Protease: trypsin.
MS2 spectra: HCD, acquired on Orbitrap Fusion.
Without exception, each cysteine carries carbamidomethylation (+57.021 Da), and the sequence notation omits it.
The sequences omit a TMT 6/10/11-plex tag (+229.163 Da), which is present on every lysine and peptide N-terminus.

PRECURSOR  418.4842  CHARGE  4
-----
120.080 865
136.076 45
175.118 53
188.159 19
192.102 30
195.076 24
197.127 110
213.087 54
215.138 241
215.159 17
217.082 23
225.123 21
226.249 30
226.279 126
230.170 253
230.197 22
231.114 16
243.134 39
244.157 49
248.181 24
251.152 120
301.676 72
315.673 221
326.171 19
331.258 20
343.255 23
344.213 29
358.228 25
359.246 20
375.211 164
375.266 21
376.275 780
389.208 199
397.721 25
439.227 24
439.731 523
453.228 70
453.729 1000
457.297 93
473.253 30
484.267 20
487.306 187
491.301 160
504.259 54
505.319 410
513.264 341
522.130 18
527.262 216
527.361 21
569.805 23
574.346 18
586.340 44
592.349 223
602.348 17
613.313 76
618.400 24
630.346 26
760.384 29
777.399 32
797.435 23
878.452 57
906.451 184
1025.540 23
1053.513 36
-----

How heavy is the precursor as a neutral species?
Using (m/z − 1.00728) × 4, the mass is 1669.908 Da.

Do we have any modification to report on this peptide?
No modifications to list.

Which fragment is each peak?
imm F	120.080
int LE-CO	215.138
int LE-H2O	225.123
tag ion	230.170
int LE	243.134
y2-H2O++	244.157
b2++	251.152
b3++	315.673
y1-NH3	359.246
y1	376.275
b4++	389.208
b5++	453.729
b2-NH3	484.267
y2-H2O	487.306
y2	505.319
b6++	527.262
a3	602.348
b3-NH3	613.313
y3	618.400
b3	630.346
b4-NH3	760.384
b4	777.399
a5	878.452
b5	906.451
b6	1053.513

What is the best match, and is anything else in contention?
#1 RDEFEFLEK (99%)

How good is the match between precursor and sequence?
The mass error is -0.3 ppm, as the calculated m/z is 418.4843.

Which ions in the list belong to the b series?
b2, b3, b4, b5 and b6.

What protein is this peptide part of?
E3 ubiquitin/ISG15 ligase TRIM25 (TRIM25, Q14258), residues 302 to 310.

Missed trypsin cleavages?
Missed sites: 1, after R1.